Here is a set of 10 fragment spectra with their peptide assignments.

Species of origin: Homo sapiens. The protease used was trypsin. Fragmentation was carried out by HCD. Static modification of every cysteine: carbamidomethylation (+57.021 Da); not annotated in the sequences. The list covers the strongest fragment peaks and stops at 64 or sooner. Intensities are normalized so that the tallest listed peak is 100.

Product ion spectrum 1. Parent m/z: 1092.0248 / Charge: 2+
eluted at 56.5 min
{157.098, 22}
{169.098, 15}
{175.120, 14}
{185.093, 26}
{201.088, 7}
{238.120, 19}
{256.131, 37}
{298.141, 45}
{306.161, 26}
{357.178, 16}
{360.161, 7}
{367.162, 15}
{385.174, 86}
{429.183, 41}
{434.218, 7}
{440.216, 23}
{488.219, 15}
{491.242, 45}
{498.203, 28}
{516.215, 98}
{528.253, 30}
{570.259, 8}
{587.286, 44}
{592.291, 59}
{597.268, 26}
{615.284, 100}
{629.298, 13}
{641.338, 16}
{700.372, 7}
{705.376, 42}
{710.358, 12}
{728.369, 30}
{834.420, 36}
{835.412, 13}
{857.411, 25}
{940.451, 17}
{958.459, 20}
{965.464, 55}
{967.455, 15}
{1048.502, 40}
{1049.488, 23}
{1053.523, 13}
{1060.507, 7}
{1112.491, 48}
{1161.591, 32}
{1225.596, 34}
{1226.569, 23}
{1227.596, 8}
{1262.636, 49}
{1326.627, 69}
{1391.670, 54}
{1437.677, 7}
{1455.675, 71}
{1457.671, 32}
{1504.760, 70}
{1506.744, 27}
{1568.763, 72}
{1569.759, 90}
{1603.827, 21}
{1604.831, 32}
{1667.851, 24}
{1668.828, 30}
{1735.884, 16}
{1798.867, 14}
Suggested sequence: SPAEMVLETLM[+15.9949]MELTGQMR
Posterior probability: 0.98
Intensity explained: 84%
Interpreted peaks:
{157.098, 22} <a2+>
{169.098, 15} <internal-PA>
{175.120, 14} <y1+>
{185.093, 26} <b2+>
{201.088, 7} <internal-AE>
{238.120, 19} <b3-H2O+>
{256.131, 37} <b3+>
{298.141, 45} <internal-PAE>
{306.161, 26} <y2+>
{357.178, 16} <a4+>
{360.161, 7} <internal-EMV>
{367.162, 15} <b4-H2O+>
{385.174, 86} <b4+>
{429.183, 41} <internal-PAEM>
{434.218, 7} <y3+>
{440.216, 23} <unassigned>
{488.219, 15} <a5+>
{491.242, 45} <y4+>
{498.203, 28} <b5-H2O+>
{516.215, 98} <b5+>
{528.253, 30} <internal-PAEMV>
{570.259, 8} <unassigned>
{587.286, 44} <a6+>
{592.291, 59} <y5+>
{597.268, 26} <b6-H2O+>
{615.284, 100} <b6+>
{629.298, 13} <unassigned>
{641.338, 16} <internal-PAEMVL>
{700.372, 7} <a7+>
{705.376, 42} <y6+>
{710.358, 12} <b7-H2O+>
{728.369, 30} <b7+>
{834.420, 36} <y7+>
{835.412, 13} <unassigned>
{857.411, 25} <b8+>
{940.451, 17} <b9-H2O+>
{958.459, 20} <b9+>
{965.464, 55} <y8+>
{967.455, 15} <unassigned>
{1048.502, 40} <y18++>
{1049.488, 23} <unassigned>
{1053.523, 13} <b10-H2O+>
{1060.507, 7} <unassigned>
{1112.491, 48} <y9+>
{1161.591, 32} <unassigned>
{1225.596, 34} <unassigned>
{1226.569, 23} <unassigned>
{1227.596, 8} <unassigned>
{1262.636, 49} <y11-CH4SO+>
{1326.627, 69} <y11+>
{1391.670, 54} <y12-CH4SO+>
{1437.677, 7} <unassigned>
{1455.675, 71} <y12+>
{1457.671, 32} <unassigned>
{1504.760, 70} <y13-CH4SO+>
{1506.744, 27} <unassigned>
{1568.763, 72} <y13+>
{1569.759, 90} <y13+ 13C>
{1603.827, 21} <y14-CH4SO+>
{1604.831, 32} <y14-CH4SO+ 13C>
{1667.851, 24} <unassigned>
{1668.828, 30} <unassigned>
{1735.884, 16} <unassigned>
{1798.867, 14} <y15+>

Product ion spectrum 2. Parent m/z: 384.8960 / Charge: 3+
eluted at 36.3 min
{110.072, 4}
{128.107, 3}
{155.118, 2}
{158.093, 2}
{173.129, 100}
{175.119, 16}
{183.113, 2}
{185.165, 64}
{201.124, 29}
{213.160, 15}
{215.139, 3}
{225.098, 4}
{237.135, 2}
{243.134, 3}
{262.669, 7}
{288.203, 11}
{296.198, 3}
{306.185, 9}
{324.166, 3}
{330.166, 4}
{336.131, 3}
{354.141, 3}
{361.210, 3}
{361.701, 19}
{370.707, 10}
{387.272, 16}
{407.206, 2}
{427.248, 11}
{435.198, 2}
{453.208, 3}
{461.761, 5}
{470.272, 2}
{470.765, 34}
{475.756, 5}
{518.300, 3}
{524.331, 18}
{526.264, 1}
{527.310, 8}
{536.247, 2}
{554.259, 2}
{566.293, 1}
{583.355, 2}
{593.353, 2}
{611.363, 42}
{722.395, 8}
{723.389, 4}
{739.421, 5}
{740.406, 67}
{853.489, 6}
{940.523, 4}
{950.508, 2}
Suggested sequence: VLSIQ[+0.9840]SHVIR
Posterior probability: 0.99
Intensity explained: 93%
Interpreted peaks:
{110.072, 4} <imm(H)>
{128.107, 3} <unassigned>
{155.118, 2} <unassigned>
{158.093, 2} <y1-NH3+>
{173.129, 100} <internal-LS-CO>
{175.119, 16} <y1+>
{183.113, 2} <internal-LS-H2O>
{185.165, 64} <a2+>
{201.124, 29} <internal-LS>
{213.160, 15} <b2+>
{215.139, 3} <internal-IQ[+0.9840]-CO>
{225.098, 4} <internal-SH>
{237.135, 2} <internal-HV>
{243.134, 3} <internal-IQ[+0.9840]>
{262.669, 7} <y4++>
{288.203, 11} <y2+>
{296.198, 3} <unassigned>
{306.185, 9} <y5++>
{324.166, 3} <internal-SHV>
{330.166, 4} <internal-SIQ[+0.9840]>
{336.131, 3} <internal-Q[+0.9840]SH-H2O>
{354.141, 3} <internal-Q[+0.9840]SH>
{361.210, 3} <unassigned>
{361.701, 19} <y6-H2O++>
{370.707, 10} <y6++>
{387.272, 16} <y3+>
{407.206, 2} <unassigned>
{427.248, 11} <y7++>
{435.198, 2} <unassigned>
{453.208, 3} <internal-Q[+0.9840]SHV>
{461.761, 5} <y8-H2O++>
{470.272, 2} <unassigned>
{470.765, 34} <y8++>
{475.756, 5} <unassigned>
{518.300, 3} <y9-H2O++>
{524.331, 18} <y4+>
{526.264, 1} <unassigned>
{527.310, 8} <y9++>
{536.247, 2} <unassigned>
{554.259, 2} <unassigned>
{566.293, 1} <unassigned>
{583.355, 2} <unassigned>
{593.353, 2} <y5-H2O+>
{611.363, 42} <y5+>
{722.395, 8} <y6-H2O+>
{723.389, 4} <unassigned>
{739.421, 5} <unassigned>
{740.406, 67} <y6+>
{853.489, 6} <y7+>
{940.523, 4} <y8+>
{950.508, 2} <unassigned>

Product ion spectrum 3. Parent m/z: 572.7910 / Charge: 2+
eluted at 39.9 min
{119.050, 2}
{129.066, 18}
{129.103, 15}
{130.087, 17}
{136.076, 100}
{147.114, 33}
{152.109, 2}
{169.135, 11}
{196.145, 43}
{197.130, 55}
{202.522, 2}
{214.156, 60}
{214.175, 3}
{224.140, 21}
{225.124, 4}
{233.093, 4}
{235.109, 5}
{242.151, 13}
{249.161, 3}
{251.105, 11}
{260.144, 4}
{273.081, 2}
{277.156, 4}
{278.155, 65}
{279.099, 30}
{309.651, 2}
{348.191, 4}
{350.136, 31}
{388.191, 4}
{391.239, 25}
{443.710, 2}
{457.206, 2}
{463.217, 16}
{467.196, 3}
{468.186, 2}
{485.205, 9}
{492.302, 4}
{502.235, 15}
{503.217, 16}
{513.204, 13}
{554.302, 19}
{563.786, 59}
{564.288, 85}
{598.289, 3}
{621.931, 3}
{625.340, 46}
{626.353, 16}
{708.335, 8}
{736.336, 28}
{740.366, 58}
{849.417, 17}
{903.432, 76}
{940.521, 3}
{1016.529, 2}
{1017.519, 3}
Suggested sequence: QIYDAYIMK
Posterior probability: 0.99
Intensity explained: 73%
Interpreted peaks:
{119.050, 2} <unassigned>
{129.066, 18} <unassigned>
{129.103, 15} <y1-H2O+>
{130.087, 17} <y1-NH3+>
{136.076, 100} <imm(Y)>
{147.114, 33} <y1+>
{152.109, 2} <unassigned>
{169.135, 11} <unassigned>
{196.145, 43} <unassigned>
{197.130, 55} <unassigned>
{202.522, 2} <unassigned>
{214.156, 60} <a2+>
{214.175, 3} <unassigned>
{224.140, 21} <b2-H2O+>
{225.124, 4} <b2-NH3+>
{233.093, 4} <unassigned>
{235.109, 5} <internal-AY>
{242.151, 13} <b2+>
{249.161, 3} <internal-IY-CO>
{251.105, 11} <internal-YD-CO>
{260.144, 4} <y2-H2O+>
{273.081, 2} <unassigned>
{277.156, 4} <internal-IY>
{278.155, 65} <y2+>
{279.099, 30} <internal-YD>
{309.651, 2} <unassigned>
{348.191, 4} <internal-AYI>
{350.136, 31} <internal-YDA>
{388.191, 4} <b3-NH3+>
{391.239, 25} <y3+>
{443.710, 2} <y7-NH3++>
{457.206, 2} <unassigned>
{463.217, 16} <unassigned>
{467.196, 3} <unassigned>
{468.186, 2} <unassigned>
{485.205, 9} <unassigned>
{492.302, 4} <unassigned>
{502.235, 15} <b4-H2O+>
{503.217, 16} <b4-NH3+>
{513.204, 13} <internal-YDAY>
{554.302, 19} <y4+>
{563.786, 59} <prec-H2O++>
{564.288, 85} <unassigned>
{598.289, 3} <unassigned>
{621.931, 3} <unassigned>
{625.340, 46} <y5+>
{626.353, 16} <unassigned>
{708.335, 8} <unassigned>
{736.336, 28} <b6-H2O+>
{740.366, 58} <y6+>
{849.417, 17} <b7-H2O+>
{903.432, 76} <y7+>
{940.521, 3} <unassigned>
{1016.529, 2} <unassigned>
{1017.519, 3} <unassigned>

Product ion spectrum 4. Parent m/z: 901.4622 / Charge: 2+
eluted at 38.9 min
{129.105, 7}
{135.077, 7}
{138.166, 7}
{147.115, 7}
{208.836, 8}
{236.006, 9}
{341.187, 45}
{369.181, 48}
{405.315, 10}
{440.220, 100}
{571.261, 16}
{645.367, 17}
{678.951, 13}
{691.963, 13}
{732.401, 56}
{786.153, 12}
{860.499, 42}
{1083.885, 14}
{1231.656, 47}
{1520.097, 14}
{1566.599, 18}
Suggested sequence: [-17.0265]-QGSLAMEELKSGSGPSLK
Posterior probability: 0.90
Intensity explained: 76%
Interpreted peaks:
{129.105, 7} <y1-H2O+>
{135.077, 7} <unassigned>
{138.166, 7} <unassigned>
{147.115, 7} <y1+>
{208.836, 8} <unassigned>
{236.006, 9} <unassigned>
{341.187, 45} <a4+>
{369.181, 48} <b4+>
{405.315, 10} <unassigned>
{440.220, 100} <b5+>
{571.261, 16} <b6+>
{645.367, 17} <y7+>
{678.951, 13} <unassigned>
{691.963, 13} <unassigned>
{732.401, 56} <y8+>
{786.153, 12} <unassigned>
{860.499, 42} <y9+>
{1083.885, 14} <unassigned>
{1231.656, 47} <y12+>
{1520.097, 14} <unassigned>
{1566.599, 18} <unassigned>

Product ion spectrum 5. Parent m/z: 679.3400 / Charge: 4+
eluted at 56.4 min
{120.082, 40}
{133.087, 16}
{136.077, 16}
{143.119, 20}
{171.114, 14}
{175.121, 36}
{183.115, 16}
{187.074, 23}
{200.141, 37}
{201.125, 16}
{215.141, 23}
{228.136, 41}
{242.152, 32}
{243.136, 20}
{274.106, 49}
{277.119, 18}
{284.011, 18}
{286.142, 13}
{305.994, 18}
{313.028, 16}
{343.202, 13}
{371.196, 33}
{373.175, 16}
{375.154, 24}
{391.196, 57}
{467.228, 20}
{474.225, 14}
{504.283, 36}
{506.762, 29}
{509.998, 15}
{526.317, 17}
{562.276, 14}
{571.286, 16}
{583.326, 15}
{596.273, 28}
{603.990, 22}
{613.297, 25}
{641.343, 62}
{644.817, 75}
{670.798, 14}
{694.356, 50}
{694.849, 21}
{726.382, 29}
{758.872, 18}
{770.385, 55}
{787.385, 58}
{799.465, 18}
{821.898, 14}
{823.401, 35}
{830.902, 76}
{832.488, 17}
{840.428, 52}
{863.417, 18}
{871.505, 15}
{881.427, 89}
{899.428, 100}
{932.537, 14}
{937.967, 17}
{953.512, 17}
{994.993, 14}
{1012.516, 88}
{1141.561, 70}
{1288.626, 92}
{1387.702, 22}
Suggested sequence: AGIEAGNINITSGEVFEIEEHISER
Posterior probability: 0.99
Intensity explained: 86%
Interpreted peaks:
{120.082, 40} <imm(F)>
{133.087, 16} <unassigned>
{136.077, 16} <unassigned>
{143.119, 20} <internal-GI-CO>
{171.114, 14} <internal-GI>
{175.121, 36} <y1+>
{183.115, 16} <internal-IS-H2O>
{187.074, 23} <internal-GE>
{200.141, 37} <internal-NI-CO>
{201.125, 16} <internal-IS>
{215.141, 23} <internal-IT>
{228.136, 41} <internal-NI>
{242.152, 32} <b3+>
{243.136, 20} <internal-IE>
{274.106, 49} <internal-SGE>
{277.119, 18} <internal-FE>
{284.011, 18} <unassigned>
{286.142, 13} <internal-GEV>
{305.994, 18} <unassigned>
{313.028, 16} <unassigned>
{343.202, 13} <a4+>
{371.196, 33} <b4+>
{373.175, 16} <internal-SGEV>
{375.154, 24} <internal-TSGE>
{391.196, 57} <y3+>
{467.228, 20} <internal-EHIS>
{474.225, 14} <unassigned>
{504.283, 36} <y4+>
{506.762, 29} <y8++>
{509.998, 15} <unassigned>
{526.317, 17} <unassigned>
{562.276, 14} <y9-H2O++>
{571.286, 16} <y9++>
{583.326, 15} <unassigned>
{596.273, 28} <b7-NH3+>
{603.990, 22} <unassigned>
{613.297, 25} <b7+>
{641.343, 62} <y5+>
{644.817, 75} <y10++>
{670.798, 14} <unassigned>
{694.356, 50} <y11++>
{694.849, 21} <unassigned>
{726.382, 29} <b8+>
{758.872, 18} <y12++>
{770.385, 55} <y6+>
{787.385, 58} <y13++>
{799.465, 18} <unassigned>
{821.898, 14} <y14-H2O++>
{823.401, 35} <b9-NH3+>
{830.902, 76} <y14++>
{832.488, 17} <unassigned>
{840.428, 52} <b9+>
{863.417, 18} <unassigned>
{871.505, 15} <unassigned>
{881.427, 89} <y15++>
{899.428, 100} <y7+>
{932.537, 14} <unassigned>
{937.967, 17} <y16++>
{953.512, 17} <b10+>
{994.993, 14} <y17++>
{1012.516, 88} <y8+>
{1141.561, 70} <y9+>
{1288.626, 92} <y10+>
{1387.702, 22} <y11+>

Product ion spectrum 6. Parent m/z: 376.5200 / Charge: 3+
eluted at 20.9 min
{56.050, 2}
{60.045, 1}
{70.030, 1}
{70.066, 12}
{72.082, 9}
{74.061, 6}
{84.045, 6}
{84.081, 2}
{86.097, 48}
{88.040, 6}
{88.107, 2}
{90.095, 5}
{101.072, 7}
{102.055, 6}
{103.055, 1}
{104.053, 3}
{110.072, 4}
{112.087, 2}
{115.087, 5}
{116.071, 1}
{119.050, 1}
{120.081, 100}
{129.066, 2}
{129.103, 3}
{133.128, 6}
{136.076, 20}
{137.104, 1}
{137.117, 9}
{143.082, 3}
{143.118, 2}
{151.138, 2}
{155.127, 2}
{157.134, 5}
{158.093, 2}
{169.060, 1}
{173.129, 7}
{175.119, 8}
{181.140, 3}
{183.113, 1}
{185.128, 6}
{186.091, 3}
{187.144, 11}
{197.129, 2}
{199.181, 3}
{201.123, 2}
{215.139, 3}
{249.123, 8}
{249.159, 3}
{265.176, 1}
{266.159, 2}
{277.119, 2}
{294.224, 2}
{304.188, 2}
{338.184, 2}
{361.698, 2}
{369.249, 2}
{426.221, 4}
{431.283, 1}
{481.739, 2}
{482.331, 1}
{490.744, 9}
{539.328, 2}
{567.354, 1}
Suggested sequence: FEEDRIYR
Posterior probability: 0.98
Intensity explained: 60%
Interpreted peaks:
{56.050, 2} <unassigned>
{60.045, 1} <unassigned>
{70.030, 1} <unassigned>
{70.066, 12} <unassigned>
{72.082, 9} <unassigned>
{74.061, 6} <unassigned>
{84.045, 6} <imm(E-H2O)>
{84.081, 2} <unassigned>
{86.097, 48} <imm(L/I)>
{88.040, 6} <imm(D)>
{88.107, 2} <unassigned>
{90.095, 5} <unassigned>
{101.072, 7} <unassigned>
{102.055, 6} <imm(E)>
{103.055, 1} <unassigned>
{104.053, 3} <unassigned>
{110.072, 4} <unassigned>
{112.087, 2} <imm(R-NH3)>
{115.087, 5} <unassigned>
{116.071, 1} <unassigned>
{119.050, 1} <unassigned>
{120.081, 100} <imm(F)>
{129.066, 2} <unassigned>
{129.103, 3} <unassigned>
{133.128, 6} <unassigned>
{136.076, 20} <imm(Y)>
{137.104, 1} <unassigned>
{137.117, 9} <unassigned>
{143.082, 3} <unassigned>
{143.118, 2} <unassigned>
{151.138, 2} <unassigned>
{155.127, 2} <unassigned>
{157.134, 5} <unassigned>
{158.093, 2} <y1-NH3+>
{169.060, 1} <unassigned>
{173.129, 7} <unassigned>
{175.119, 8} <y1+>
{181.140, 3} <unassigned>
{183.113, 1} <unassigned>
{185.128, 6} <unassigned>
{186.091, 3} <unassigned>
{187.144, 11} <unassigned>
{197.129, 2} <unassigned>
{199.181, 3} <unassigned>
{201.123, 2} <unassigned>
{215.139, 3} <unassigned>
{249.123, 8} <a2+>
{249.159, 3} <unassigned>
{265.176, 1} <unassigned>
{266.159, 2} <unassigned>
{277.119, 2} <b2+>
{294.224, 2} <unassigned>
{304.188, 2} <y4++>
{338.184, 2} <y2+>
{361.698, 2} <y5++>
{369.249, 2} <unassigned>
{426.221, 4} <y6++>
{431.283, 1} <unassigned>
{481.739, 2} <y7-H2O++>
{482.331, 1} <unassigned>
{490.744, 9} <y7++>
{539.328, 2} <unassigned>
{567.354, 1} <unassigned>

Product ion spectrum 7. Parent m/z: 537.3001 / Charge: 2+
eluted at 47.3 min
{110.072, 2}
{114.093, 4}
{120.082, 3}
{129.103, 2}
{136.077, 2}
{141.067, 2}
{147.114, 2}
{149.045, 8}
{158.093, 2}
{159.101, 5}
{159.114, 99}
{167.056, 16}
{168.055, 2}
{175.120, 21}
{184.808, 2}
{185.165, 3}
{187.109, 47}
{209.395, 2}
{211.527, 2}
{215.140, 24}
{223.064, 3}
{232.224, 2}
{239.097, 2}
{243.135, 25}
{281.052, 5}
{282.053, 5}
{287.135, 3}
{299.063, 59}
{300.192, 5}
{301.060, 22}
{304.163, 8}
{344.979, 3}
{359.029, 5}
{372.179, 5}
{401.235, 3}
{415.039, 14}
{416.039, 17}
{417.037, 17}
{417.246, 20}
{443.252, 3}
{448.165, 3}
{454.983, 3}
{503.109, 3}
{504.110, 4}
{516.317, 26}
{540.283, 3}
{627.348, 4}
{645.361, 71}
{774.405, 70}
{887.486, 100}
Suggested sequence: SVLQ[+0.9840]EVLER
Posterior probability: 0.99
Intensity explained: 70%
Interpreted peaks:
{110.072, 2} <unassigned>
{114.093, 4} <unassigned>
{120.082, 3} <unassigned>
{129.103, 2} <unassigned>
{136.077, 2} <unassigned>
{141.067, 2} <unassigned>
{147.114, 2} <unassigned>
{149.045, 8} <unassigned>
{158.093, 2} <y1-NH3+>
{159.101, 5} <unassigned>
{159.114, 99} <a2+>
{167.056, 16} <unassigned>
{168.055, 2} <unassigned>
{175.120, 21} <y1+>
{184.808, 2} <unassigned>
{185.165, 3} <unassigned>
{187.109, 47} <b2+>
{209.395, 2} <unassigned>
{211.527, 2} <unassigned>
{215.140, 24} <internal-LQ[+0.9840]-CO>
{223.064, 3} <unassigned>
{232.224, 2} <unassigned>
{239.097, 2} <unassigned>
{243.135, 25} <internal-LQ[+0.9840]>
{281.052, 5} <unassigned>
{282.053, 5} <unassigned>
{287.135, 3} <y2-NH3+>
{299.063, 59} <unassigned>
{300.192, 5} <b3+>
{301.060, 22} <unassigned>
{304.163, 8} <y2+>
{344.979, 3} <unassigned>
{359.029, 5} <unassigned>
{372.179, 5} <internal-LQ[+0.9840]E>
{401.235, 3} <unassigned>
{415.039, 14} <unassigned>
{416.039, 17} <unassigned>
{417.037, 17} <unassigned>
{417.246, 20} <y3+>
{443.252, 3} <unassigned>
{448.165, 3} <unassigned>
{454.983, 3} <unassigned>
{503.109, 3} <unassigned>
{504.110, 4} <unassigned>
{516.317, 26} <y4+>
{540.283, 3} <unassigned>
{627.348, 4} <y5-H2O+>
{645.361, 71} <y5+>
{774.405, 70} <y6+>
{887.486, 100} <y7+>

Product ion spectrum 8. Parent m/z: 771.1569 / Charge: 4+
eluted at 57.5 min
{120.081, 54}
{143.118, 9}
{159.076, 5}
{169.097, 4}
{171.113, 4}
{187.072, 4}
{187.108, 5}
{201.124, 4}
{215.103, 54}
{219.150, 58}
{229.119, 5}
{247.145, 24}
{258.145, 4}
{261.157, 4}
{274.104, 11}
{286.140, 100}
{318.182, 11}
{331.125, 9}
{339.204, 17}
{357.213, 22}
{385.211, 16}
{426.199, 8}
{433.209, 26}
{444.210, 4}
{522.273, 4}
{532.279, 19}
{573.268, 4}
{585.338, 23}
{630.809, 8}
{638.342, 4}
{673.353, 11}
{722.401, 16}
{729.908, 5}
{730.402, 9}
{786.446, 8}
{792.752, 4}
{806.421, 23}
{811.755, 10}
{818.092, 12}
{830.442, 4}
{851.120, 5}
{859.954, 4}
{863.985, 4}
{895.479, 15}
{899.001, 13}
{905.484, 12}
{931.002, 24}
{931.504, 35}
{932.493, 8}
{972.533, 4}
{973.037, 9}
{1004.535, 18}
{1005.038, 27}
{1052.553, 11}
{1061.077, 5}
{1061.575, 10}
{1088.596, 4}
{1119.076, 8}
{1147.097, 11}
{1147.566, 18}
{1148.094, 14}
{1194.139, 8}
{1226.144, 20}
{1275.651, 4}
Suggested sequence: VDAVFVGTGDLFAAM[+15.9949]LLAWTHKHPNNLK
Posterior probability: 0.99
Intensity explained: 79%
Interpreted peaks:
{120.081, 54} <imm(F)>
{143.118, 9} <internal-AV-CO>
{159.076, 5} <internal-GT>
{169.097, 4} <unassigned>
{171.113, 4} <internal-AV>
{187.072, 4} <internal-DA>
{187.108, 5} <a2+>
{201.124, 4} <internal-DL-CO>
{215.103, 54} <b2+>
{219.150, 58} <internal-VF-CO>
{229.119, 5} <internal-DL>
{247.145, 24} <internal-VF>
{258.145, 4} <a3+>
{261.157, 4} <unassigned>
{274.104, 11} <internal-TGD>
{286.140, 100} <b3+>
{318.182, 11} <internal-AVF>
{331.125, 9} <internal-GTGD>
{339.204, 17} <unassigned>
{357.213, 22} <y3-NH3+>
{385.211, 16} <b4+>
{426.199, 8} <unassigned>
{433.209, 26} <internal-DAVF>
{444.210, 4} <unassigned>
{522.273, 4} <unassigned>
{532.279, 19} <b5+>
{573.268, 4} <unassigned>
{585.338, 23} <y5+>
{630.809, 8} <unassigned>
{638.342, 4} <unassigned>
{673.353, 11} <y11++>
{722.401, 16} <y6+>
{729.908, 5} <y12++>
{730.402, 9} <unassigned>
{786.446, 8} <y13++>
{792.752, 4} <unassigned>
{806.421, 23} <unassigned>
{811.755, 10} <unassigned>
{818.092, 12} <unassigned>
{830.442, 4} <unassigned>
{851.120, 5} <unassigned>
{859.954, 4} <y14++>
{863.985, 4} <unassigned>
{895.479, 15} <y15++>
{899.001, 13} <y16-CH4SO++>
{905.484, 12} <unassigned>
{931.002, 24} <y16++>
{931.504, 35} <y16++ 13C>
{932.493, 8} <unassigned>
{972.533, 4} <y17-CH4SO++>
{973.037, 9} <y17-CH4SO++ 13C>
{1004.535, 18} <y17++>
{1005.038, 27} <y17++ 13C>
{1052.553, 11} <y18-NH3++>
{1061.077, 5} <y18++>
{1061.575, 10} <y18++ 13C>
{1088.596, 4} <y9+>
{1119.076, 8} <unassigned>
{1147.097, 11} <y20++>
{1147.566, 18} <unassigned>
{1148.094, 14} <unassigned>
{1194.139, 8} <y22-CH4SO++>
{1226.144, 20} <y22++>
{1275.651, 4} <y23++>

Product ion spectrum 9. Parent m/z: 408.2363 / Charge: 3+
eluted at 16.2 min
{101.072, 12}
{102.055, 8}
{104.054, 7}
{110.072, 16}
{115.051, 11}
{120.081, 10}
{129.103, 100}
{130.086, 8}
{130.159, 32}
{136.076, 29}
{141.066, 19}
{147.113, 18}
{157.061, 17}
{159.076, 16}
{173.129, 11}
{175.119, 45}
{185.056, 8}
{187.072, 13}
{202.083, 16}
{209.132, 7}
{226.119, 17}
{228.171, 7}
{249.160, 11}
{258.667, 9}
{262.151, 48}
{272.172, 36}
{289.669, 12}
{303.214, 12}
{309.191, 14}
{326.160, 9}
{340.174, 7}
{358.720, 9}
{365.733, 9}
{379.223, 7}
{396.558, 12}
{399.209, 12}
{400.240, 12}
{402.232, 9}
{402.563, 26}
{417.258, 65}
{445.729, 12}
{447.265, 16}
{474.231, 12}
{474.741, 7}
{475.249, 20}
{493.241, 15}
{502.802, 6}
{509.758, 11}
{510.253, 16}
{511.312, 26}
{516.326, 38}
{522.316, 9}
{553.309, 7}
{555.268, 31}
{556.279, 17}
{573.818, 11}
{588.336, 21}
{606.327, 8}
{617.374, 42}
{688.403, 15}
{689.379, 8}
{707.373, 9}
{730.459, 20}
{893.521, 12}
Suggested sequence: SNKYLTVNKR
Posterior probability: 0.99
Intensity explained: 40%
Interpreted peaks:
{101.072, 12} <unassigned>
{102.055, 8} <unassigned>
{104.054, 7} <unassigned>
{110.072, 16} <unassigned>
{115.051, 11} <unassigned>
{120.081, 10} <unassigned>
{129.103, 100} <unassigned>
{130.086, 8} <unassigned>
{130.159, 32} <unassigned>
{136.076, 29} <imm(Y)>
{141.066, 19} <unassigned>
{147.113, 18} <unassigned>
{157.061, 17} <unassigned>
{159.076, 16} <unassigned>
{173.129, 11} <unassigned>
{175.119, 45} <y1+>
{185.056, 8} <b2-NH3+>
{187.072, 13} <unassigned>
{202.083, 16} <b2+>
{209.132, 7} <y3++>
{226.119, 17} <unassigned>
{228.171, 7} <unassigned>
{249.160, 11} <unassigned>
{258.667, 9} <y4++>
{262.151, 48} <unassigned>
{272.172, 36} <unassigned>
{289.669, 12} <unassigned>
{303.214, 12} <y2+>
{309.191, 14} <y5++>
{326.160, 9} <unassigned>
{340.174, 7} <unassigned>
{358.720, 9} <unassigned>
{365.733, 9} <y6++>
{379.223, 7} <y9+++>
{396.558, 12} <unassigned>
{399.209, 12} <unassigned>
{400.240, 12} <unassigned>
{402.232, 9} <prec-H2O+++>
{402.563, 26} <prec-NH3+++>
{417.258, 65} <y3+>
{445.729, 12} <unassigned>
{447.265, 16} <y7++>
{474.231, 12} <unassigned>
{474.741, 7} <unassigned>
{475.249, 20} <unassigned>
{493.241, 15} <b4+>
{502.802, 6} <y8-NH3++>
{509.758, 11} <unassigned>
{510.253, 16} <unassigned>
{511.312, 26} <y8++>
{516.326, 38} <y4+>
{522.316, 9} <unassigned>
{553.309, 7} <unassigned>
{555.268, 31} <unassigned>
{556.279, 17} <unassigned>
{573.818, 11} <unassigned>
{588.336, 21} <unassigned>
{606.327, 8} <b5+>
{617.374, 42} <y5+>
{688.403, 15} <unassigned>
{689.379, 8} <unassigned>
{707.373, 9} <b6+>
{730.459, 20} <y6+>
{893.521, 12} <y7+>

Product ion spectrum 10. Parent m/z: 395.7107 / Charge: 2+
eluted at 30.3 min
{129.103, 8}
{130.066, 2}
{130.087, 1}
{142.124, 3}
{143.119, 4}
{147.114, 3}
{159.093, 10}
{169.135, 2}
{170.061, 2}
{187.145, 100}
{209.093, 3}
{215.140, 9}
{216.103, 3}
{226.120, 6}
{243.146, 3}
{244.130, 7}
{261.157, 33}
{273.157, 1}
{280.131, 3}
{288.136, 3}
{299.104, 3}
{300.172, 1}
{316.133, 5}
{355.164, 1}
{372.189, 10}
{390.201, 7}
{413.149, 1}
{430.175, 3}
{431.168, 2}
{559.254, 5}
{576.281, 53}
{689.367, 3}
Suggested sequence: TLWENK
Posterior probability: 0.99
Intensity explained: 89%
Interpreted peaks:
{129.103, 8} <y1-H2O+>
{130.066, 2} <unassigned>
{130.087, 1} <y1-NH3+>
{142.124, 3} <unassigned>
{143.119, 4} <unassigned>
{147.114, 3} <y1+>
{159.093, 10} <imm(W)>
{169.135, 2} <unassigned>
{170.061, 2} <unassigned>
{187.145, 100} <a2+>
{209.093, 3} <unassigned>
{215.140, 9} <b2+>
{216.103, 3} <unassigned>
{226.120, 6} <unassigned>
{243.146, 3} <y2-H2O+>
{244.130, 7} <y2-NH3+>
{261.157, 33} <y2+>
{273.157, 1} <unassigned>
{280.131, 3} <y4-NH3++>
{288.136, 3} <internal-WE-CO>
{299.104, 3} <unassigned>
{300.172, 1} <internal-LW>
{316.133, 5} <internal-WE>
{355.164, 1} <unassigned>
{372.189, 10} <y3-H2O+>
{390.201, 7} <y3+>
{413.149, 1} <unassigned>
{430.175, 3} <internal-WEN>
{431.168, 2} <unassigned>
{559.254, 5} <y4-NH3+>
{576.281, 53} <y4+>
{689.367, 3} <y5+>